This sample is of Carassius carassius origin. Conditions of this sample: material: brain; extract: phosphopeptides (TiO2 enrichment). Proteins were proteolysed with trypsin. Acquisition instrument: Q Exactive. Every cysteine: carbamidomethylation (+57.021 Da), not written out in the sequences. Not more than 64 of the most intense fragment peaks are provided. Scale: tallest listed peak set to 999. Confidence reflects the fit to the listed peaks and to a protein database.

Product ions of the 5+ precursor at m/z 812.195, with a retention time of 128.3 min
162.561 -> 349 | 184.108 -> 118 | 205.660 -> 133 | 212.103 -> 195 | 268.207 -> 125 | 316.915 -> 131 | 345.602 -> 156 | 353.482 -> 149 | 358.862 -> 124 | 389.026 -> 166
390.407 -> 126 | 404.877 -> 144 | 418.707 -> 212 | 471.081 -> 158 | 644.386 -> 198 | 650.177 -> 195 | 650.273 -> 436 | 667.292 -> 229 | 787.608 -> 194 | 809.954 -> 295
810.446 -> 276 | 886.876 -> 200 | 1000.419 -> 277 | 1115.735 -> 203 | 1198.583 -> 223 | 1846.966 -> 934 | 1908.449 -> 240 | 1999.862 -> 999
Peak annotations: 184.108 -> int. NP-CO | 212.103 -> int. NP | 644.386 -> b6 | 667.292 -> y16 3+ | 809.954 -> b15 2+ | 1000.419 -> y16 2+ | 1846.966 -> b17 | 1999.862 -> y16
ID: SAKPFINPITGHIELPMPNPMEEMTEEQKEYEAQK, low
Measured neutral mass: 4055.939 Da